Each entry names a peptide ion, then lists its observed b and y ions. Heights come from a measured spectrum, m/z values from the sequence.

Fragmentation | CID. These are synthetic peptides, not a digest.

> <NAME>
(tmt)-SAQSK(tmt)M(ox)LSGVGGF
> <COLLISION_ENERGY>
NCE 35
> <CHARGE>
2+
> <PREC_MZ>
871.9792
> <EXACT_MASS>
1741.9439
# Peak m/z, Int., Ion
317.202, 39, b1
388.239, 52, b2
516.298, 91, b3
523.251, 52, y6
554.315, 78, b6^2
570.818, 13, y9^2
603.330, 39, b4
610.857, 182, b7^2
636.335, 39, y7
654.373, 299, b8^2
678.363, 13, y11^2
682.884, 351, b9^2
732.418, 1000, b10^2
760.929, 792, b11^2
783.371, 52, y8
789.440, 532, b12^2
960.588, 78, b5
1107.623, 39, b6
1140.628, 26, y9
1220.707, 39, b7
1227.661, 52, y10
1307.739, 13, b8
1355.719, 26, y11
1364.761, 26, b9
1426.756, 39, y12

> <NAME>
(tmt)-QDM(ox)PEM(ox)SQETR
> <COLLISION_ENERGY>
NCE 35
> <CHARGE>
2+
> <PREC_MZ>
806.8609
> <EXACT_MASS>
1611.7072
# Peak m/z, Int., Ion
276.167, 160, y2
358.229, 130, b1
473.256, 1000, b2
533.268, 30, y4
620.291, 190, b3
628.250, 40, y10^2
767.335, 200, y6
846.386, 130, b5
993.431, 210, y8
1080.454, 30, b7
1140.466, 360, y9
1208.512, 30, b8
1255.493, 70, y10
1337.555, 110, b9
1438.603, 20, b10

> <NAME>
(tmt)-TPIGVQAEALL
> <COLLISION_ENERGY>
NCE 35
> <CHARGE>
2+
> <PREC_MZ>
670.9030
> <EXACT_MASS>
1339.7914
# Peak m/z, Int., Ion
245.186, 167, y2
331.218, 667, b1
541.355, 167, b3
644.361, 333, y6
697.445, 500, b5
825.503, 333, b6
1010.588, 1000, y10
1025.583, 333, b8
1096.620, 667, b9

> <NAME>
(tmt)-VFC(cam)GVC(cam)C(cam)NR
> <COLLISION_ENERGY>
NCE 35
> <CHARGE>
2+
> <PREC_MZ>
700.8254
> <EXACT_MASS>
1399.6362
# Peak m/z, Int., Ion
289.162, 20, y2
329.239, 420, b1
354.649, 10, y5^2
383.160, 40, y6^2
449.193, 100, y3
476.307, 280, b2
536.710, 50, y8^2
609.223, 170, y4
636.338, 280, b3
693.359, 140, b4
708.292, 20, y5
765.313, 350, y6
792.428, 570, b5
925.344, 360, y7
952.458, 250, b6
1072.412, 1000, y8
1112.489, 80, b7
1226.532, 210, b8

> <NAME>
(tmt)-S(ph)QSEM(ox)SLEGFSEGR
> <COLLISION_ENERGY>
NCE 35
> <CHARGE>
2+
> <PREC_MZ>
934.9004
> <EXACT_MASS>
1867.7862
# Peak m/z, Int., Ion
361.183, 10, y3
397.169, 70, b1
447.719, 20, y8^2
448.215, 80, y4
525.227, 10, b2
595.283, 60, y5
612.259, 40, b3
629.274, 20, y11^2
652.305, 400, y6
741.302, 100, b4
781.348, 140, y7
888.337, 280, b5
894.432, 1000, y8
975.369, 20, b6
981.464, 110, y9
1088.453, 20, b7
1128.499, 100, y10
1217.496, 160, b8
1257.542, 50, y11
1274.517, 20, b9
1344.574, 50, y12
1421.586, 30, b10
1472.632, 60, y13
1637.660, 20, b12
1694.682, 30, b13

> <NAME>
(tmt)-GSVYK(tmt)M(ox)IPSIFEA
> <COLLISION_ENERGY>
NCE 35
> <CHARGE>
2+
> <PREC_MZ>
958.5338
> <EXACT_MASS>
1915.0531
# Peak m/z, Int., Ion
366.166, 10, y3
374.224, 40, b2
473.292, 70, b3
479.250, 10, y4
570.828, 160, b6^2
627.370, 510, b7^2
636.355, 60, b4
640.860, 20, y9^2
663.335, 330, y6
675.896, 50, b8^2
719.412, 380, b9^2
722.391, 20, y10^2
771.926, 20, y11^2
776.419, 420, y7
815.442, 30, y12^2
849.489, 700, b11^2
914.010, 1000, b12^2
923.454, 90, y8
993.613, 120, b5
1140.649, 120, b6
1253.733, 380, b7
1280.712, 30, y9
1443.776, 20, y10
1550.902, 10, b10
1697.970, 30, b11

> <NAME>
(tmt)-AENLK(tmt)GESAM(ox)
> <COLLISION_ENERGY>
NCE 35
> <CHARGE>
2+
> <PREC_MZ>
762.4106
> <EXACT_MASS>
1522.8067
# Peak m/z, Int., Ion
237.090, 20, y2
301.207, 70, b1
324.122, 20, y3
430.250, 160, b2
453.165, 40, y4
507.821, 270, b5^2
510.186, 30, y5
536.332, 90, b6^2
544.293, 90, b3
547.789, 120, y8^2
600.853, 900, b7^2
612.311, 50, y9^2
644.369, 640, b8^2
657.377, 140, b4
679.888, 1000, b9^2
867.444, 70, y6
980.528, 30, y7
1014.635, 60, b5
1094.571, 120, y8
1200.699, 50, b7
1223.614, 40, y9
1287.731, 20, b8
1358.768, 10, b9

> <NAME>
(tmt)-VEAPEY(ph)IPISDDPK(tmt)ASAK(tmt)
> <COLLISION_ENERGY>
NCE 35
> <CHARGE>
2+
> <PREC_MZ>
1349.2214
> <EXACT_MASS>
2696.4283
# Peak m/z, Int., Ion
458.281, 60, b2
529.318, 100, b3
534.345, 10, y3
605.382, 20, y4
755.414, 40, b5
793.961, 10, y11^2
962.640, 20, y5
998.443, 80, b6
1036.540, 30, y14^2
1059.693, 1000, y6
1085.066, 40, y15^2
1111.527, 260, b7
1120.584, 20, y16^2
1161.587, 10, b17^2
1174.720, 250, y7
1208.580, 10, b8
1289.747, 30, y8
1321.664, 110, b9
1376.779, 100, y9
1523.723, 170, b11
1586.915, 200, y11
1638.750, 470, b12
1700.000, 30, y12
1943.029, 20, y13

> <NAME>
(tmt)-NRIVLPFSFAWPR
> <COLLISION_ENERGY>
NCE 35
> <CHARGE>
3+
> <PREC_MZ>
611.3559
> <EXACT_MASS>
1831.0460
# Peak m/z, Int., Ion
175.119, 10, y1
250.661, 160, b2^2
272.172, 100, y2
307.203, 110, b3^2
344.213, 20, b1
356.737, 250, b4^2
382.198, 10, y6^2
413.279, 320, b5^2
458.251, 130, y3
461.805, 220, b6^2
500.314, 20, b2
504.259, 220, y8^2
529.288, 240, y4
535.340, 290, b7^2
560.801, 100, y9^2
578.856, 390, b8^2
652.390, 290, b9^2
666.877, 30, y11^2
676.357, 240, y5
687.908, 1000, b10^2
712.467, 110, b4
744.927, 60, y12^2
763.389, 540, y6
780.948, 410, b11^2
825.551, 300, b5
829.474, 90, b12^2
910.457, 200, y7
1007.510, 620, y8
1069.672, 20, b7
1120.594, 40, y9
1219.662, 20, y10
1332.746, 40, y11
1374.810, 70, b10

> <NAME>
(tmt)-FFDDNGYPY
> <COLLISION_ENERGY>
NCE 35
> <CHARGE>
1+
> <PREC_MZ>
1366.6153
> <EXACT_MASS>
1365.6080
# Peak m/z, Int., Ion
524.307, 30, b2
639.334, 150, b3
754.361, 250, b4
868.404, 60, b5
925.425, 150, b6
1088.489, 1000, b7
1185.541, 90, b8

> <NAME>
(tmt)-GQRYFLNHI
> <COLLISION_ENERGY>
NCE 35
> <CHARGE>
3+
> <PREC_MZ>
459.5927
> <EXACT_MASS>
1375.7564
# Peak m/z, Int., Ion
132.102, 10, y1
248.648, 20, y4^2
269.161, 60, y2
286.179, 50, b3^2
287.192, 10, b1
367.711, 10, b4^2
383.204, 20, y3
403.713, 190, y6^2
415.250, 50, b2
441.245, 80, b5^2
496.288, 10, y4
497.787, 60, b6^2
545.793, 10, y8^2
554.809, 1000, b7^2
623.338, 990, b8^2
643.356, 10, y5
1108.610, 10, b7